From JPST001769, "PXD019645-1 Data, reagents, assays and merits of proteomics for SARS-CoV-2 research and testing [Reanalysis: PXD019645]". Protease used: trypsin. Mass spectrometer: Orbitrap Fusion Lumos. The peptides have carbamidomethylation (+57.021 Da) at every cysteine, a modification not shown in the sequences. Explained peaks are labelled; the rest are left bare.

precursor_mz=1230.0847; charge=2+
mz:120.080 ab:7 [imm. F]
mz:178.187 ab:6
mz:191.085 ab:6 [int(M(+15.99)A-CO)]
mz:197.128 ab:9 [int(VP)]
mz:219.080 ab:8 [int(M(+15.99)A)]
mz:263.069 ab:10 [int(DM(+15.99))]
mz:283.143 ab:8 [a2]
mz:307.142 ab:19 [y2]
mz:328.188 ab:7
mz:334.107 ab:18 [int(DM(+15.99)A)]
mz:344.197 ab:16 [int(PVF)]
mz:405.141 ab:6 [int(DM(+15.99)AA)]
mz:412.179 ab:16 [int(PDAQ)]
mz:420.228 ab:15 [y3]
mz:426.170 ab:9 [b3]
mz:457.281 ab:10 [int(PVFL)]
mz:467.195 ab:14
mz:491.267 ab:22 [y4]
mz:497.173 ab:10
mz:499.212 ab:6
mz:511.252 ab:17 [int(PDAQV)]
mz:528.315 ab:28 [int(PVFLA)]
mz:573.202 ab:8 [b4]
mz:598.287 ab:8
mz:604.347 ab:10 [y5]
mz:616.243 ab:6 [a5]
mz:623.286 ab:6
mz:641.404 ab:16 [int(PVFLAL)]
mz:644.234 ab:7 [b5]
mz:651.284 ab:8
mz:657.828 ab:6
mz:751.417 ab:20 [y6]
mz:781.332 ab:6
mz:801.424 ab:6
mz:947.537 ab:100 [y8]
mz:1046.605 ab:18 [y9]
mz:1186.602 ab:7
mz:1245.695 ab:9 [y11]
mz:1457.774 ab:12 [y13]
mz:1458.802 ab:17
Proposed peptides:
1. FYDM(+15.99)AAEASPDAQVPVFLALCK, probability 99%
Mods: oxidation on M4
Molecular formula: C111H167N25O34S2
Calculated monoisotopic mass: 2458.1549 Da
Error: -0.0 ppm
Explained intensity: 80%
Bonds covered: 12 of 21
Neutral mass: 2458.155 Da
Order not fixed by the main ion series: F1-D3, A6-S9, P10-D11, A12-Q13, P15-V16, C21-K22